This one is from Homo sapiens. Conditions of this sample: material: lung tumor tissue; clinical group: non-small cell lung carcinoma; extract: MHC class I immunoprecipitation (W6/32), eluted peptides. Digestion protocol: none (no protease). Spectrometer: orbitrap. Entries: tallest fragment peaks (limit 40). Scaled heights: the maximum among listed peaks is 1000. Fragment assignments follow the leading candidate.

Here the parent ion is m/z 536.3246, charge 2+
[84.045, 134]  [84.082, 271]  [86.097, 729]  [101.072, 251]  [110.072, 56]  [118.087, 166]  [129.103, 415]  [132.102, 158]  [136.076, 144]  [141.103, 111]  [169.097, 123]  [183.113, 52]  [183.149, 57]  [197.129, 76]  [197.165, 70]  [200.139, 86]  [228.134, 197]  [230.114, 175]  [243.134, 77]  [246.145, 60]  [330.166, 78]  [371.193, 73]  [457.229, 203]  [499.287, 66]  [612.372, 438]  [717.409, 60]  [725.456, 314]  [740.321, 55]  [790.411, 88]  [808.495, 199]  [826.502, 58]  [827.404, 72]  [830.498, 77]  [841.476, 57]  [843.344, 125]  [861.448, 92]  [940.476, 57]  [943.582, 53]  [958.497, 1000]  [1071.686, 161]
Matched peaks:
118.087  y1 +V
246.145  y2 +Q
499.287  b4
612.372  b5 +I
725.456  b6 +L
826.502  b7 +T
228.134  y2-H2O
330.166  y3-NH3
808.495  b7-H2O
371.193  IQE internal
84.045  Imm-E-H2O
84.082  Imm-K-NH3
86.097  Imm-L/I
101.072  Imm-Q
Candidate peptides:
1. KIQEILTQV	strong
Mods: none
Monoisotopic mass: 1070.6336 Da
Precursor mass error: +1.0 ppm
Matched intensity: 45%
Observed mass: 1070.635 Da
Order not fixed by the main ion series: K1-E4